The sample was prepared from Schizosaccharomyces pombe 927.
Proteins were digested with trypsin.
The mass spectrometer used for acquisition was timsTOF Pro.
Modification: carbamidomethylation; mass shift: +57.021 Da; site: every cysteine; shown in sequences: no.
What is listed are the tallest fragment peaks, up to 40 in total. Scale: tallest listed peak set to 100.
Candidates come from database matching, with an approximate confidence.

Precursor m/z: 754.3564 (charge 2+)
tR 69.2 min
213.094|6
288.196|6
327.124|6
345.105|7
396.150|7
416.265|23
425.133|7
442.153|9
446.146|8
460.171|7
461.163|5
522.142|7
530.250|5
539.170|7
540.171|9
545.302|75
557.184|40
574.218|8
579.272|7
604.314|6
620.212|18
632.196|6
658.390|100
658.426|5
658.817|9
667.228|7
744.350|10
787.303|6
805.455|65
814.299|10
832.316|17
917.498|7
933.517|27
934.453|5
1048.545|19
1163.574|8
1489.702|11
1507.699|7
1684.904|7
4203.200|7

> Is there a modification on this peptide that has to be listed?
Modifications to report: none.

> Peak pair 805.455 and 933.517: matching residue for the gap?
That is a gap of 128.062, so it matches glutamine (Q) (residue mass 128.059).

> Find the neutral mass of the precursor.
It is 1506.698 Da, since (m/z − 1.00728) × 2 gives that value.

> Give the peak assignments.
416.265 y3 +QLR, 545.302 y4 +E, 658.390 y5 +L, 805.455 y6 +F, 933.517 y7 +Q, 1048.545 y8 +D, 1163.574 y9 +D, 460.171 b4, 327.124 b3-H2O, 442.153 b4-H2O, 557.184 b5-H2O, 832.316 b7-H2O, 1507.699 prec, 345.105 internal-NDD

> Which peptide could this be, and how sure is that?
ETNDDQFLEQLR - 0.99